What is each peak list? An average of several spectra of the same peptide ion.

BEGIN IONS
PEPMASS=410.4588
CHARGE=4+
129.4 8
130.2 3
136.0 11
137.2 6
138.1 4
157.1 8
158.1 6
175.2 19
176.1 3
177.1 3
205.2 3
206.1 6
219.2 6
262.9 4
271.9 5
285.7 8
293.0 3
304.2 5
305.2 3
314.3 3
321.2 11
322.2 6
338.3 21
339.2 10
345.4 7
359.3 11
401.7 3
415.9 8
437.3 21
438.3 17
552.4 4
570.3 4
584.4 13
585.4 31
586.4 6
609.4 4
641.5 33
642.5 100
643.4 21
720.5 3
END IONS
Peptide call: HGHTHFLVTGDVYR (confidence 99%)
Mods: none; Calculated monoisotopic mass: 1637.8063 Da; Share of listed intensity explained: 53%; Cleavages seen: 7 of 13; Stretches of unproven order: H1-H5, V8-T9, G10-D11
Ion assignments: 136.0 [immonium Y], 157.1 [y(1)-H2O+], 175.2 [y(1)+], 177.1 [b(2)-H2O+], 285.7 [b(5)++], 304.2 [a(3)+], 314.3 [b(3)-H2O+], 321.2 [y(2)-NH3+], 338.3 [y(2)+], 359.3 [b(6)++], 415.9 [b(7)++], 437.3 [y(3)+], 570.3 [b(5)+], 609.4 [y(5)+], 642.5 [b(12)-H2O++]

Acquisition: Species of origin: Zea mays. These are HCD spectra. The fragment scans are low resolution (about ±0.5 m/z).